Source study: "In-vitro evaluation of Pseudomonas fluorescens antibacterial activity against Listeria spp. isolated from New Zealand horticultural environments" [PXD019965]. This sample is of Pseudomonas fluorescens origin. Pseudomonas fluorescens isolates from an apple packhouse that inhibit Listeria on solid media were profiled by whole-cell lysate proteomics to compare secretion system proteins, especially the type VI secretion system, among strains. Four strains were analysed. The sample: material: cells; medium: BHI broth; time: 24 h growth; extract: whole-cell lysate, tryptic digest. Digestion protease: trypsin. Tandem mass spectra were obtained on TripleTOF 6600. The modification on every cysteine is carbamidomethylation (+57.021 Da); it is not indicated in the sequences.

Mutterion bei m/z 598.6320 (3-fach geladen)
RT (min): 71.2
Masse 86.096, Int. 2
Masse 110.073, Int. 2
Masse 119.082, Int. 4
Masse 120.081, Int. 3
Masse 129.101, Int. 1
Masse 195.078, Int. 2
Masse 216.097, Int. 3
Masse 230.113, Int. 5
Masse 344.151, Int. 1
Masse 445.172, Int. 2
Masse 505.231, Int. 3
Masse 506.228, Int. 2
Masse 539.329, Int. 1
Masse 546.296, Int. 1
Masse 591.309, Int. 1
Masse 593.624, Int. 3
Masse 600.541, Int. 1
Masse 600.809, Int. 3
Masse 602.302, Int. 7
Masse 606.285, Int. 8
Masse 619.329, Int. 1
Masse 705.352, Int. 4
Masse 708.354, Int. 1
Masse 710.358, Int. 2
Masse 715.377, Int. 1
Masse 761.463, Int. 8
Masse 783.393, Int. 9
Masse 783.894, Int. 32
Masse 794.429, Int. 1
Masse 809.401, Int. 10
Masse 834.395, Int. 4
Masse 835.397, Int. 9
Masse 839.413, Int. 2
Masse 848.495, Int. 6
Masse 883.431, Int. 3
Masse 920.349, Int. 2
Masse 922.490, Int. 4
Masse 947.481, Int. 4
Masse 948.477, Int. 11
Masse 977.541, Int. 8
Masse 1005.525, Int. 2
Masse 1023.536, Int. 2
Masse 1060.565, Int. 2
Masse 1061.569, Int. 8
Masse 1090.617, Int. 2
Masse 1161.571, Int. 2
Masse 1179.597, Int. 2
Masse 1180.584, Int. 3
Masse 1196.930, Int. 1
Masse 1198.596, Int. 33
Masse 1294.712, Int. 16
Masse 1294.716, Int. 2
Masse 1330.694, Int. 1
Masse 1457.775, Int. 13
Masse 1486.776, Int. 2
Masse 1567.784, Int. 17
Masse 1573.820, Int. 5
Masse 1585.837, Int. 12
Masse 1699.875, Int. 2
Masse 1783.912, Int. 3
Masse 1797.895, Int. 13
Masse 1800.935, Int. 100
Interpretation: TQFGYHLLEVTSRQD - high
Modified residues: none; Share of listed intensity explained: 9%; Cleavages seen: 7 of 14; Order not fixed by the main ion series: T1-Q2, F3-H6, S12-D15
Fragment ions: 86.096 immonium L/I, 110.073 immonium H, 120.081 immonium F, 230.113 b2, 505.231 y4, 606.285 y5, 705.352 y6, 834.395 y7, 947.481 y8, 1060.565 y9